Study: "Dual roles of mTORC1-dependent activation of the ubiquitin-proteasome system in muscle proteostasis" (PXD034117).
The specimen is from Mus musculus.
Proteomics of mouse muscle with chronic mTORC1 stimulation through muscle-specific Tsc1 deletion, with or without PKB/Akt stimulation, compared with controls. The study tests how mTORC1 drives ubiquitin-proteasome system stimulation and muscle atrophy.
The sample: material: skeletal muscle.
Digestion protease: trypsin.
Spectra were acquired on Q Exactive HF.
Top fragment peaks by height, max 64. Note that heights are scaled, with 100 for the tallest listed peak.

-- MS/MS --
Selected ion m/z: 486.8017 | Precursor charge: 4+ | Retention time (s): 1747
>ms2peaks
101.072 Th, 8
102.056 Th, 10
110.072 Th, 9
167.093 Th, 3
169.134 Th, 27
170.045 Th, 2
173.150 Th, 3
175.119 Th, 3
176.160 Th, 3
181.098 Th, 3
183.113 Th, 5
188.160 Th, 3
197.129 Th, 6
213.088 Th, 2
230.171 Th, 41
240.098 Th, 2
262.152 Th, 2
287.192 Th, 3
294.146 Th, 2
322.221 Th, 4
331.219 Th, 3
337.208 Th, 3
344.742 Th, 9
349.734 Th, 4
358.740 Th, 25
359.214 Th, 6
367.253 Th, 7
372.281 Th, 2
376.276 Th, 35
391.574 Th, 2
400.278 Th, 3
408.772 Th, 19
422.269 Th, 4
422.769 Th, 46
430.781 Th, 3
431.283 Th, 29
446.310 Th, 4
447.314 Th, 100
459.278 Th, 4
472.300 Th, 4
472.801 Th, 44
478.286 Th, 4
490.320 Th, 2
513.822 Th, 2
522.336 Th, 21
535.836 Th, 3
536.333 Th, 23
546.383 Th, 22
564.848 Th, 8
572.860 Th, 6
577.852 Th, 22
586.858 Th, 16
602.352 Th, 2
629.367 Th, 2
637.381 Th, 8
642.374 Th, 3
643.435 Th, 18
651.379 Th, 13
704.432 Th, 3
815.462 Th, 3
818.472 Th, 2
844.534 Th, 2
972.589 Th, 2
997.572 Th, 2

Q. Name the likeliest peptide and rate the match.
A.
* (+229.16)-EK(+229.16)QQVTEPVAK(+229.16) 99%

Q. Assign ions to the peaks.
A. {"101.072": "imm. Q", "102.056": "imm. E", "169.134": "int. PV-CO", "197.129": "int. PV", "230.171": "whole tag", "322.221": "y4²⁺", "331.219": "a1", "349.734": "b2-H2O²⁺", "358.740": "b2²⁺", "359.214": "b1", "376.276": "y1", "422.769": "b3²⁺", "447.314": "y2", "478.286": "b4-NH3²⁺", "536.333": "b5²⁺", "546.383": "y3", "577.852": "b6-H2O²⁺", "586.858": "b6²⁺", "642.374": "b7-H2O²⁺", "643.435": "y4", "651.379": "b7²⁺", "844.534": "b3", "972.589": "b4"}

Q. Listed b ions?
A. b1, b2, b3, b4, b5, b6 and b7.